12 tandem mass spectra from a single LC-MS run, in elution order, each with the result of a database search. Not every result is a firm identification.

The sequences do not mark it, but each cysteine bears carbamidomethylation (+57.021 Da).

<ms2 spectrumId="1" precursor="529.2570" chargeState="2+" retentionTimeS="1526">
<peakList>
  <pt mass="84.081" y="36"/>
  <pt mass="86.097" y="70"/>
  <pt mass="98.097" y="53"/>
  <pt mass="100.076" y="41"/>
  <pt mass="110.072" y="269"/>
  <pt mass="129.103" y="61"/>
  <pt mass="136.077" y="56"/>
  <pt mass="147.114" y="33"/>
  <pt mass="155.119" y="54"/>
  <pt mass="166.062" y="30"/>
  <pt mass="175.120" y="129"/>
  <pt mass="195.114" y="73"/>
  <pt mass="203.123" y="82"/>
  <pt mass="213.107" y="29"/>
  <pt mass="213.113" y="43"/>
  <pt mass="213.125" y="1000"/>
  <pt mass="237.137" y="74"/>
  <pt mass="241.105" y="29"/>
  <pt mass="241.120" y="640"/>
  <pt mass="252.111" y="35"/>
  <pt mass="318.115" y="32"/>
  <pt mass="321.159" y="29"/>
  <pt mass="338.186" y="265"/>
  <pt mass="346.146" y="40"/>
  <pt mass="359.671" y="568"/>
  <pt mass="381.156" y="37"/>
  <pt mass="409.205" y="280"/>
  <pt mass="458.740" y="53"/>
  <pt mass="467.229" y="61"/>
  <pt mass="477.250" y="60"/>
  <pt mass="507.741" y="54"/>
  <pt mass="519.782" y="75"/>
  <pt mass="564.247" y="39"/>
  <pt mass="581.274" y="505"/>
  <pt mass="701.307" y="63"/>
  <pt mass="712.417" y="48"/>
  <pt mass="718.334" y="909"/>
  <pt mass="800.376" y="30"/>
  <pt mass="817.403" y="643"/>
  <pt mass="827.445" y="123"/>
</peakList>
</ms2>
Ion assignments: y(1) at 175.120; y(2) at 338.186; y(3) at 467.229; y(4) at 581.274; y(5) at 718.334; y(5) 2+ at 359.671; y(6) at 817.403; y(6) 2+ at 409.205; y(7) 2+ at 458.740; b(2) at 241.120; b(4) at 477.250; y(2)-NH3 at 321.159; y(4)-NH3 at 564.247; y(5)-NH3 at 701.307; y(6)-NH3 at 800.376; a(2) at 213.125; int. VH at 237.137; int. HN at 252.111; int. HNE at 381.156; immonium H at 110.072; immonium Y at 136.077
Match: [Delta:H(2)C(2)]-DVVHNEYR
Probability: 90%
Modified residues: an acetaldehyde adduct on the N-terminus; Share of listed intensity explained: 85%; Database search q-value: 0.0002; Residues the ladder does not order: none

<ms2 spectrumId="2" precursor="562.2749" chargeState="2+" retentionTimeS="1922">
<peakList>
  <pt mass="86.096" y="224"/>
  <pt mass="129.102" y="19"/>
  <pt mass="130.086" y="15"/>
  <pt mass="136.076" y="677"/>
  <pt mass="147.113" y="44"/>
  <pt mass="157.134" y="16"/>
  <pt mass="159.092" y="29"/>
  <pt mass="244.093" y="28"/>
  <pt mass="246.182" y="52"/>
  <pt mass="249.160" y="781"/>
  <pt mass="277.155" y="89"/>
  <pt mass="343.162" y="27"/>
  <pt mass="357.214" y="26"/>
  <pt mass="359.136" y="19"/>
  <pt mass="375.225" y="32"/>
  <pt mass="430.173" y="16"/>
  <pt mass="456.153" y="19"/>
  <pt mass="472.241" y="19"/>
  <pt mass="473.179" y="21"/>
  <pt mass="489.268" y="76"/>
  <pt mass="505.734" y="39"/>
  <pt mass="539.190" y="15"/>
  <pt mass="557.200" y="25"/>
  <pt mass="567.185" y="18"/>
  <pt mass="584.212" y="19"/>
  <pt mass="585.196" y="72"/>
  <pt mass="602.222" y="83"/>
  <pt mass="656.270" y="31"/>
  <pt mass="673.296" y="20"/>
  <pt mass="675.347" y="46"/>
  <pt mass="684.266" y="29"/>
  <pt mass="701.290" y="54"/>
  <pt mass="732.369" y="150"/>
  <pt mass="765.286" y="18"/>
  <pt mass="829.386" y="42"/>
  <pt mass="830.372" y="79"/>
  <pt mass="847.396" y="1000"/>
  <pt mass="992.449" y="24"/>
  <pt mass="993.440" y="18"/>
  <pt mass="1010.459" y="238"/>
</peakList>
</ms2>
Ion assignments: y(1) at 147.113; y(2) at 246.182; y(3) at 375.225; y(4) at 489.268; y(5) at 675.347; y(6) at 732.369; y(7) at 847.396; y(8) at 1010.459; y(8) 2+ at 505.734; b(2) at 277.155; y(1)-H2O at 129.102; y(1)-NH3 at 130.086; y(3)-H2O at 357.214; y(4)-NH3 at 472.241; y(7)-H2O at 829.386; y(7)-NH3 at 830.372; y(8)-H2O at 992.449; y(8)-NH3 at 993.440; a(2) at 249.160; int. NE at 244.093; int. NEV at 343.162; int. N[Deamidated]GW at 359.136; int. WNE at 430.173; int. N[Deamidated]GWN at 473.179; immonium L/I at 86.096; immonium Y at 136.076; immonium W at 159.092
Match: LYN[Deamidated]GWNEVK
Probability: 99%
Modified residues: deamidation on N3; Chemical formula: C52H74N12O16; Share of listed intensity explained: 90%; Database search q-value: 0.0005; Residues the ladder does not order: none

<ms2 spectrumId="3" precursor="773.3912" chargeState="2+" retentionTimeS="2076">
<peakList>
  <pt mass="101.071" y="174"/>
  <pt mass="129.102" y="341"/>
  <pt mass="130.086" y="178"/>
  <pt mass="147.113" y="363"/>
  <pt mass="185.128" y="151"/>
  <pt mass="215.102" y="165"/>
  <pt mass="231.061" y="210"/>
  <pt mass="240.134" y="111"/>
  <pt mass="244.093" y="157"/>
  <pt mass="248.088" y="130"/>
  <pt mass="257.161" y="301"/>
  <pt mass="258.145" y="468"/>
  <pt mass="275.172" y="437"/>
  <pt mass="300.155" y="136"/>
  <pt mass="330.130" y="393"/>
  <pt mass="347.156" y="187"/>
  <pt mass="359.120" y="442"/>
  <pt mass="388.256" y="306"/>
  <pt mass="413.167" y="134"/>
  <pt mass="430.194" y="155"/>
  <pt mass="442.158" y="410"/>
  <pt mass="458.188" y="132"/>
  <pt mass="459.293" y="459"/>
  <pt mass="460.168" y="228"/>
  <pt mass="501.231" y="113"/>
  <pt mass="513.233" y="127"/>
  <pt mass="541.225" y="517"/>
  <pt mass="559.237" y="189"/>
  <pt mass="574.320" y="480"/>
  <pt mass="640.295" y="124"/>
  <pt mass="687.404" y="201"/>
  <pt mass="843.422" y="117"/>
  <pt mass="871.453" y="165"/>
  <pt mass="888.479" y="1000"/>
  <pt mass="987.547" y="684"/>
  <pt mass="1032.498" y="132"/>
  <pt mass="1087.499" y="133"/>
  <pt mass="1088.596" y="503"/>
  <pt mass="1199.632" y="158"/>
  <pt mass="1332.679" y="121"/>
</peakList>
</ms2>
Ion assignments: y(1) at 147.113; y(2) at 275.172; y(3) at 388.256; y(4) at 459.293; y(5) at 574.320; y(6) at 687.404; y(8) at 888.479; y(9) at 987.547; y(10) at 1088.596; b(2) at 215.102; b(3) at 330.130; b(4) at 458.188; b(5) at 559.237; b(10) at 1087.499; y(1)-H2O at 129.102; y(1)-NH3 at 130.086; y(2)-H2O at 257.161; y(2)-NH3 at 258.145; y(8)-NH3 at 871.453; y(11)-NH3 at 1199.632; b(5)-H2O at 541.225; b(6)-H2O at 640.295; a(4) at 430.194; int. AL at 185.128; int. N[Deamidated]D at 231.061; int. DQ at 244.093; int. IDA at 300.155; int. N[Deamidated]DQ at 359.120; int. N[Deamidated]DQT at 460.168; immonium Q at 101.071
Match: VN[Deamidated]DQTVNSIDALQK
Probability: 98%
Modified residues: deamidation on N2; Chemical formula: C64H108N18O26; Share of listed intensity explained: 86%; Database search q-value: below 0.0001; Residues the ladder does not order: V1-N2, N7-S8

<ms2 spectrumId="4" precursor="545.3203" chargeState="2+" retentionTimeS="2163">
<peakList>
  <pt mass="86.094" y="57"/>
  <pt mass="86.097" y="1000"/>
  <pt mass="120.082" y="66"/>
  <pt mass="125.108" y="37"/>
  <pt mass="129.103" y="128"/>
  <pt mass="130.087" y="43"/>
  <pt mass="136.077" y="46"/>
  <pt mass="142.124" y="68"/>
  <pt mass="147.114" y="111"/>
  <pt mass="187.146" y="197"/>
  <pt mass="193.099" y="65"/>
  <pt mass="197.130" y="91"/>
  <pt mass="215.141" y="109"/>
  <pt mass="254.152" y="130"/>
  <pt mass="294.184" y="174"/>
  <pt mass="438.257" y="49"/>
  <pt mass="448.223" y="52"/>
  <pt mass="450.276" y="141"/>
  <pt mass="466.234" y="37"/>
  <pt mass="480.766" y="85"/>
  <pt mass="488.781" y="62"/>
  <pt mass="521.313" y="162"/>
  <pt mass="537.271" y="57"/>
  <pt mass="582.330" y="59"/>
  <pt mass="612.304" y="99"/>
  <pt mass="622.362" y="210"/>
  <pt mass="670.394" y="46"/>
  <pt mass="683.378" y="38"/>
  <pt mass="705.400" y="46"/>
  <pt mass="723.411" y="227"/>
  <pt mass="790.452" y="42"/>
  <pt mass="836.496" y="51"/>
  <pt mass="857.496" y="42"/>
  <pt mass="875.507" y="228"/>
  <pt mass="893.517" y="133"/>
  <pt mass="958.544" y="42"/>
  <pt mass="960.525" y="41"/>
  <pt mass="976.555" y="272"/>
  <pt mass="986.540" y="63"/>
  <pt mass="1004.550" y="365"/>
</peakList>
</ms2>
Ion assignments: y(1) at 147.114; y(2) at 294.184; y(4) at 450.276; y(5) at 521.313; y(6) at 622.362; y(7) at 723.411; y(8) at 836.496; y(9) at 893.517; y(10) at 976.555; y(10) 2+ at 488.781; b(2) at 197.130; b(3) at 254.152; y(1)-H2O at 129.103; y(1)-NH3 at 130.087; y(7)-H2O at 705.400; y(9)-H2O at 875.507; y(9)-H2O 2+ at 438.257; y(10)-H2O at 958.544; int. LT-CO at 187.146; int. LT at 215.141; immonium L/I at 86.097; immonium F at 120.082
Match: IT[Dehydrated]GLTTAGVFK
Probability: 80%

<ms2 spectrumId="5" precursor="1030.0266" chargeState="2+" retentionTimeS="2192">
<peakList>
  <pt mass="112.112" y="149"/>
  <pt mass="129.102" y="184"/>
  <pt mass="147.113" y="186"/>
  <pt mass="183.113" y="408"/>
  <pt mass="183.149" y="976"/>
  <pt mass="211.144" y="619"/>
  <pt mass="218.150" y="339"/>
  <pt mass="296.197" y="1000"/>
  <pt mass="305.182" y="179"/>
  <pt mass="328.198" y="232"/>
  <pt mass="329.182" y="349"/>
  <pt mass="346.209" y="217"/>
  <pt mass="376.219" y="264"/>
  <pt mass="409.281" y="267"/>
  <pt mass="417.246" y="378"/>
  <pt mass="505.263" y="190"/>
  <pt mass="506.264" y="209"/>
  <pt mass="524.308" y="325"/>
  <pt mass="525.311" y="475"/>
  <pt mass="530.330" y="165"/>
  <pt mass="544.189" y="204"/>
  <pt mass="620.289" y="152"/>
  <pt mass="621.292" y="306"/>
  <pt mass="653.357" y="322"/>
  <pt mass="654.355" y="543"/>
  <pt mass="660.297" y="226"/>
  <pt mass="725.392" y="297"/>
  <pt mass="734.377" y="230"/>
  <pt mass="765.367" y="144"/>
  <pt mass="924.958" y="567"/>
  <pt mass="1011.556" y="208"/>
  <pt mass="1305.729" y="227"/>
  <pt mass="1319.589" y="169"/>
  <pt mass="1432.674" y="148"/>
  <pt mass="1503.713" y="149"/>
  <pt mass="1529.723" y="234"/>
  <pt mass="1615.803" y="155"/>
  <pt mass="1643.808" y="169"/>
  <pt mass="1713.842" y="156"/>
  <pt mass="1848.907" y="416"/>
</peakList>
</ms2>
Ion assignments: y(1) at 147.113; y(2) at 218.150; y(3) at 346.209; y(4) at 417.246; y(5) at 530.330; y(11) at 1305.729; y(16) at 1848.907; y(16) 2+ at 924.958; b(2) at 211.144; b(13) at 1529.723; b(13) 2+ at 765.367; b(15) at 1713.842; y(1)-H2O at 129.102; y(3)-H2O at 328.198; y(3)-NH3 at 329.182; b(6)-H2O at 621.292; a(1) at 112.112; a(2) at 183.149; int. PSDED at 544.189
Match: [Delta:H(2)C(2)]-LAPSDEDTRYNLQLAQAK
Probability: 40%

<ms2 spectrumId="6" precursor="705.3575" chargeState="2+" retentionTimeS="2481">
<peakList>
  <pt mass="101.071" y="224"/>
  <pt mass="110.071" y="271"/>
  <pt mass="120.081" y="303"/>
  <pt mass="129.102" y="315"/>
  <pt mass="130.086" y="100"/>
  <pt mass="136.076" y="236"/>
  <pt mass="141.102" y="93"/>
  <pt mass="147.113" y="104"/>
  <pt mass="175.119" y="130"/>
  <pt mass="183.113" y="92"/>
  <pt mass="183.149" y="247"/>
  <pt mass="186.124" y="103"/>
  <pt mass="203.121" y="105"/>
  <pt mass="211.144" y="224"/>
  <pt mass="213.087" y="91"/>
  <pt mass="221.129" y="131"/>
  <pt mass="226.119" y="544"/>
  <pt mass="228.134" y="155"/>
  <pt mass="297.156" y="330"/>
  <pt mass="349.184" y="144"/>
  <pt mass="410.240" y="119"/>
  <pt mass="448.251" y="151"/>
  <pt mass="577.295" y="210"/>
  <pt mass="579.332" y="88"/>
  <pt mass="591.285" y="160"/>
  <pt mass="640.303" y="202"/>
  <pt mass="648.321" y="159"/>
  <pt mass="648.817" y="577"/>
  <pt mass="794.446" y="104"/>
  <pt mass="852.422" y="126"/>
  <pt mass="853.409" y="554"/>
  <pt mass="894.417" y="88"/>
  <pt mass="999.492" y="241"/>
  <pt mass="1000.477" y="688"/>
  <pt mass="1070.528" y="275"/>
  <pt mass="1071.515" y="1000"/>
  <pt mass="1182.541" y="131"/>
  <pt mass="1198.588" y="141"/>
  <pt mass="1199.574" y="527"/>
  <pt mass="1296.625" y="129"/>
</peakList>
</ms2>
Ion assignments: y(1) at 175.119; y(3) at 349.184; y(4) at 448.251; y(5) at 577.295; y(7) at 853.409; y(8) at 1000.477; y(9) at 1071.515; y(10) at 1199.574; y(11) at 1296.625; y(11) 2+ at 648.817; b(2) at 211.144; b(4) at 410.240; y(10)-NH3 at 1182.541; y(10)-H2O 2+ at 591.285; y(11)-NH3 2+ at 640.303; a(2) at 183.149; int. PQ at 226.119; int. PQA at 297.156; immonium Q at 101.071; immonium F at 120.081
Match: LPQAFFQ[Deamidated]EVSSR
Probability: 95%
Modified residues: deamidation on Q7; Chemical formula: C64H96N16O20; Share of listed intensity explained: 69%; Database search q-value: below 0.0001; Taxon: Prevotella intermedia; Residues the ladder does not order: F6-Q7

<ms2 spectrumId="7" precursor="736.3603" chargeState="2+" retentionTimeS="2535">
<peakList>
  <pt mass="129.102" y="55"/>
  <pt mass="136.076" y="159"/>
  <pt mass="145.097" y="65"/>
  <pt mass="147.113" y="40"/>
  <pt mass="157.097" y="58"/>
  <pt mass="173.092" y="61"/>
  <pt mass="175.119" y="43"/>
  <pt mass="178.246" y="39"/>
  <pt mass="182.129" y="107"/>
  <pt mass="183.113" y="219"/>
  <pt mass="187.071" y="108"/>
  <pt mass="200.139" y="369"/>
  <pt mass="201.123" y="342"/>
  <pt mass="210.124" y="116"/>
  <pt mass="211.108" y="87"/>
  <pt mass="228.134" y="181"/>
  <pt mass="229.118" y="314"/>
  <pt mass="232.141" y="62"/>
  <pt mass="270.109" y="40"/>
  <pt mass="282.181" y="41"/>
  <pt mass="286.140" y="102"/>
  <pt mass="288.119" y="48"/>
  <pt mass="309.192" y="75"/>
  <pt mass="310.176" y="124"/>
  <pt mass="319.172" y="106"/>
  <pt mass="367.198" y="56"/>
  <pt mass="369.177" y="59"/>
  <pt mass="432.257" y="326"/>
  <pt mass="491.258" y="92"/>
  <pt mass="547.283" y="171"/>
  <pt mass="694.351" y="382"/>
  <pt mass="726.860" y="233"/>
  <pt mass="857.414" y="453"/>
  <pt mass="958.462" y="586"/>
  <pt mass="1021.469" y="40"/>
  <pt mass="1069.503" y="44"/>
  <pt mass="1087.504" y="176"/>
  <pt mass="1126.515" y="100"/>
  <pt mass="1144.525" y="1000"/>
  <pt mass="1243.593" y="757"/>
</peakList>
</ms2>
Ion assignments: y(1) at 175.119; y(2) at 232.141; y(3) at 319.172; y(4) at 432.257; y(5) at 547.283; y(6) at 694.351; y(7) at 857.414; y(8) at 958.462; y(9) at 1087.504; y(10) at 1144.525; y(11) at 1243.593; b(2) at 228.134; y(9)-H2O at 1069.503; y(10)-H2O at 1126.515; b(2)-H2O at 210.124; b(2)-NH3 at 211.108; b(3)-H2O at 309.192; b(3)-NH3 at 310.176; b(4)-NH3 at 367.198; b(9)-H2O at 1021.469; a(2) at 200.139; parent-H2O 2+ at 726.860; int. VG-CO at 129.102; int. VG at 157.097; int. LS-H2O at 183.113; int. GE at 187.071; int. LS at 201.123; int. DL at 229.118; int. GET-H2O at 270.109; int. VGE at 286.140; int. GET at 288.119; immonium Y at 136.076
Match: QVVGETYFDLSGR as its M+1 isotope
Probability: 85%
Modified residues: none; Chemical formula: C65H99N17O22; Share of listed intensity explained: 93%; Residues the ladder does not order: Q1-V2

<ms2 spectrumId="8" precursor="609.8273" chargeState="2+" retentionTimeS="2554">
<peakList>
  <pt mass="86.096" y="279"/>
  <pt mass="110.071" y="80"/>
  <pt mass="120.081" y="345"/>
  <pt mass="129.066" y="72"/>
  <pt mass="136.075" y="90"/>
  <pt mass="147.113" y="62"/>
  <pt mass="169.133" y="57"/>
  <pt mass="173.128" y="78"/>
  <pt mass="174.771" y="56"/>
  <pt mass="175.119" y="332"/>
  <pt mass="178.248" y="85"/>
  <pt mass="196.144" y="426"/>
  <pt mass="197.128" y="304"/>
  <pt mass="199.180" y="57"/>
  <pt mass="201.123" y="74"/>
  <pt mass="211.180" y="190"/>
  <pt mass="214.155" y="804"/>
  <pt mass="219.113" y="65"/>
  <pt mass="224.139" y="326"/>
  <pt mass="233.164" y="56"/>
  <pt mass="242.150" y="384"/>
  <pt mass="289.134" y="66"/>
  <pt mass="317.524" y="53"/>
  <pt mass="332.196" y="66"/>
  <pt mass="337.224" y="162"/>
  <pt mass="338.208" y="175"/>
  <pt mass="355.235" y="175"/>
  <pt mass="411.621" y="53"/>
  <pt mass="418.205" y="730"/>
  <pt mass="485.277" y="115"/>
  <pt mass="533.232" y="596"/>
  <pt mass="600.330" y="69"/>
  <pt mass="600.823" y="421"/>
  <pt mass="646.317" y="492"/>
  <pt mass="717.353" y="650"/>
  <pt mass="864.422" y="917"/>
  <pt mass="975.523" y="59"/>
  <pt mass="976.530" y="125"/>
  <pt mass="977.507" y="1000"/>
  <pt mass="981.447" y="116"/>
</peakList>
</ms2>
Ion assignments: y(1) at 175.119; y(3) at 418.205; y(4) at 533.232; y(5) at 646.317; y(6) at 717.353; y(7) at 864.422; y(8) at 977.507; b(2) at 242.150; b(3) at 355.235; b(2)-H2O at 224.139; b(3)-H2O at 337.224; b(3)-NH3 at 338.208; b(4)-NH3 at 485.277; a(2) at 214.155; parent-H2O 2+ at 600.823; int. FA at 219.113; int. LFA at 332.196; immonium L/I at 86.096; immonium F at 120.081
Match: QILFALN[Deamidated]QDR
Probability: 98%
Modified residues: deamidation on N7; Chemical formula: C54H87N15O17; Share of listed intensity explained: 78%; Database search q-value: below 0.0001; Taxon: Prevotella intermedia; Residues the ladder does not order: Q1-I2, Q8-D9

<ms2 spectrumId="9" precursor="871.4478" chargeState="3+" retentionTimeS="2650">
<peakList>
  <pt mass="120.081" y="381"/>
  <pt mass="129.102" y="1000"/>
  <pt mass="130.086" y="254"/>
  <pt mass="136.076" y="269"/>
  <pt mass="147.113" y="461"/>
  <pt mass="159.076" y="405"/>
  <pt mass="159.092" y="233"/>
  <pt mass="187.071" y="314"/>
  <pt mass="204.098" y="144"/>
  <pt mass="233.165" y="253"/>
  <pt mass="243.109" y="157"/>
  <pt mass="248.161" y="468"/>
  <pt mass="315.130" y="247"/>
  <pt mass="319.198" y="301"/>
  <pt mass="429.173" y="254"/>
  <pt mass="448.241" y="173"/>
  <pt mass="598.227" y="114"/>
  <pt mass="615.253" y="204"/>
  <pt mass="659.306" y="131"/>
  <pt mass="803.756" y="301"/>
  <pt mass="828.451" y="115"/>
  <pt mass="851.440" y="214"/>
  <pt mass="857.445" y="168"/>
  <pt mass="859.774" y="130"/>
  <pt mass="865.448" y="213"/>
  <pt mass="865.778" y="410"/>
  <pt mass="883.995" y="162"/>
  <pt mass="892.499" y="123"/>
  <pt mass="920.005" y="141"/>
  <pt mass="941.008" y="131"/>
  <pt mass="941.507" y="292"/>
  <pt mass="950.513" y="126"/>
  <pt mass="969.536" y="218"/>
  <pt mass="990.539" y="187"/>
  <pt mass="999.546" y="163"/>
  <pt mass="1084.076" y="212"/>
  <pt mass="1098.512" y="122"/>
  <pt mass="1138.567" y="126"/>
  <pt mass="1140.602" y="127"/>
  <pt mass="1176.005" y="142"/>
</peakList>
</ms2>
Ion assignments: none
Match: no reliable match

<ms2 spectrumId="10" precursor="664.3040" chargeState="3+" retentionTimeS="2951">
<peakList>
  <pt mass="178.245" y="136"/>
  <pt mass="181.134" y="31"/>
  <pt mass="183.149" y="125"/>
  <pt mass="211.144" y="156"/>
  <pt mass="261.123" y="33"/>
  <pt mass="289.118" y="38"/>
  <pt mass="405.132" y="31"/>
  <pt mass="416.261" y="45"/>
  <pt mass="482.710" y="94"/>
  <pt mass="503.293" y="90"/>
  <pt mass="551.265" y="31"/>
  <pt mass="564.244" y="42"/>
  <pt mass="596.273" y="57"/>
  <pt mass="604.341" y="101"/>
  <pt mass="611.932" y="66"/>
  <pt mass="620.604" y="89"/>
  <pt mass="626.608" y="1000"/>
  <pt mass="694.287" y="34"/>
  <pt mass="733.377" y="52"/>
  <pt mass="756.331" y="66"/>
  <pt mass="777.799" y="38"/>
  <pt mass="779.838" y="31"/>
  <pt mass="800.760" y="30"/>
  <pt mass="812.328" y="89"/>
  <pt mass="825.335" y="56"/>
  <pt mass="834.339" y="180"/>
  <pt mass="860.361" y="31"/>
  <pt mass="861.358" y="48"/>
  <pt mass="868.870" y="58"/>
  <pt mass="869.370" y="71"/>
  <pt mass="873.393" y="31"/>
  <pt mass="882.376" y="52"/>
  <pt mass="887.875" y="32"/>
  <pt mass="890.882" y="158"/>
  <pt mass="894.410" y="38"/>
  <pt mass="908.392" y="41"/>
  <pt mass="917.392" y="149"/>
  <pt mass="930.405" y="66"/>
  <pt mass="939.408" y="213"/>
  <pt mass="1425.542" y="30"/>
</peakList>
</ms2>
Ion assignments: y(4) at 416.261; y(5) at 503.293; y(6) at 604.341; y(7) at 733.377; y(12) at 1425.542; y(13) 2+ at 777.799; y(14) 2+ at 834.339; y(15) 2+ at 890.882; y(16) 2+ at 939.408; y(16) 3+ at 626.608; b(2) at 211.144; y(14)-H2O 2+ at 825.335; y(15)-NH3 2+ at 882.376; y(16)-H2O 2+ at 930.405; a(2) at 183.149
Match: IPIIECAEYMETSALGR with a potassium ion in place of a proton (+37.956 Da); the site is not settled
Probability: 90%

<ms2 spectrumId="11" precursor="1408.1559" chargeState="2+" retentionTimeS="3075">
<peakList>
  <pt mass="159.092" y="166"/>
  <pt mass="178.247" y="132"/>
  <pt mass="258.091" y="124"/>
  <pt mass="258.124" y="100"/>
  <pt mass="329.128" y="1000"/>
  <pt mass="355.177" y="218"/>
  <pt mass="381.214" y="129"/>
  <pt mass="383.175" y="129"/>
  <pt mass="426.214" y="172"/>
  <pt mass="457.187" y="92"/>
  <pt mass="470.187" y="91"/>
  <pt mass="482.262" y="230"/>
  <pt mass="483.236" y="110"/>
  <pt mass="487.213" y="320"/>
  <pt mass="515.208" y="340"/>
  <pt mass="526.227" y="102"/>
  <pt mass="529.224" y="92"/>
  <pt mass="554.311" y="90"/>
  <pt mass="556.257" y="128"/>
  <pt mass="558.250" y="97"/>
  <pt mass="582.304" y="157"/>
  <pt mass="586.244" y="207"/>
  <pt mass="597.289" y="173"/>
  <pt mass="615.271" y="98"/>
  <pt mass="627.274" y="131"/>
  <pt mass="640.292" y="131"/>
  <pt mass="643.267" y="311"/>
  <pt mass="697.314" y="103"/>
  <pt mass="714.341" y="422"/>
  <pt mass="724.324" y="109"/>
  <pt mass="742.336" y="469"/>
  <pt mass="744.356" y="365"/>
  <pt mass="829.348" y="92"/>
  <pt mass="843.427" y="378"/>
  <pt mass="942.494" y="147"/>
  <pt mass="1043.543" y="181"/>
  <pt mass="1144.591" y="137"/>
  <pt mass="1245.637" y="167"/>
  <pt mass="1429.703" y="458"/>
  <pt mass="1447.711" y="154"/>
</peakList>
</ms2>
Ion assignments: y(3) at 381.214; y(4) at 482.262; y(5) at 597.289; y(6) at 744.356; y(7) at 843.427; y(8) at 942.494; y(9) at 1043.543; y(10) at 1144.591; y(11) at 1245.637; y(12) at 1447.711; b(2) at 258.091; b(3) at 329.128; b(4) at 515.208; b(5) at 586.244; b(6) at 643.267; b(7) at 742.336; y(12)-H2O at 1429.703; b(7)-H2O at 724.324; a(4) at 487.213; a(5) at 558.250; a(6) at 615.271; a(7) at 714.341; int. AW at 258.124; int. PAW at 355.177; int. PAWA at 426.214; int. PAWAG at 483.236; int. PEANN at 526.227; int. PAWAGV at 582.304; int. PEANNT at 627.274; immonium W at 159.092
Match: CPAWAGVPEANNTW[Oxidation]TTTVVFDTSFK
Probability: 90%
Modified residues: oxidation on W14; Chemical formula: C127H183N31O40S; Share of listed intensity explained: 87%; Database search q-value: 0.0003; Residues the ladder does not order: C1-P2, P8-T13, S23-K25

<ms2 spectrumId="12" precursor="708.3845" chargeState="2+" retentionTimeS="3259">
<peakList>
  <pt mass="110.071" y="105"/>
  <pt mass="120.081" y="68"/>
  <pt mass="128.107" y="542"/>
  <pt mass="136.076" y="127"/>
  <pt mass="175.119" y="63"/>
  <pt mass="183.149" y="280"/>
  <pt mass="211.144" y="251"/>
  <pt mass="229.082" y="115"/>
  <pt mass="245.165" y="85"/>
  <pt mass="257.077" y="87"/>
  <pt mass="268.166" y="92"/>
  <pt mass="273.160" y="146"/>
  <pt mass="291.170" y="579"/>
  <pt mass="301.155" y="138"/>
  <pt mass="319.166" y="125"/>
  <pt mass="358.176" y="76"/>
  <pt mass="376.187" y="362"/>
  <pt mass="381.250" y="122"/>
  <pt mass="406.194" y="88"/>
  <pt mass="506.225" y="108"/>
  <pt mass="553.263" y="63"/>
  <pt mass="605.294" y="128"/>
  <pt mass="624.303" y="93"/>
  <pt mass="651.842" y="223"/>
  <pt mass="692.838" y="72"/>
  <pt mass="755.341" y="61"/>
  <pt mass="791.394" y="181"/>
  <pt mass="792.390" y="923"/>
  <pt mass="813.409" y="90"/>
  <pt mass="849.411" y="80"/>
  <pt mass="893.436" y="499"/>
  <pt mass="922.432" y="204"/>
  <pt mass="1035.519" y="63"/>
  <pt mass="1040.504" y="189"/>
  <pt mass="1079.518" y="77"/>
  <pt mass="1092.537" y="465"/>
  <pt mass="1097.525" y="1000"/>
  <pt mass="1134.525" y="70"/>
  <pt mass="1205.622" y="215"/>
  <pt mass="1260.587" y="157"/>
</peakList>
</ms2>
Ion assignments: y(4) at 506.225; y(5) at 605.294; y(7) at 791.394; y(8) at 922.432; y(9) at 1035.519; y(10) at 1092.537; y(11) at 1205.622; y(12) 2+ at 651.842; b(2) at 211.144; b(4) at 381.250; a(2) at 183.149; int. PIG at 268.166; immonium F at 120.081
Match: LPIGLMSVVDN[Ammonia-loss]FK
Probability: 70%

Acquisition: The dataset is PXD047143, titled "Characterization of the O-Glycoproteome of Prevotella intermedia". Source species: Prevotella intermedia ATCC 25611 = DSM 20706. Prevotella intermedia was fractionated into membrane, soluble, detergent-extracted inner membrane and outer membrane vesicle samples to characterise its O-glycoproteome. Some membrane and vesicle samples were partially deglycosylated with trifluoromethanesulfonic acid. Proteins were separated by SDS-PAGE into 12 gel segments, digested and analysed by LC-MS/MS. Recorded for this sample: strain: ATCC 25611. The enzyme used for digestion was trypsin. Measurements were performed with Orbitrap Fusion Lumos as the instrument.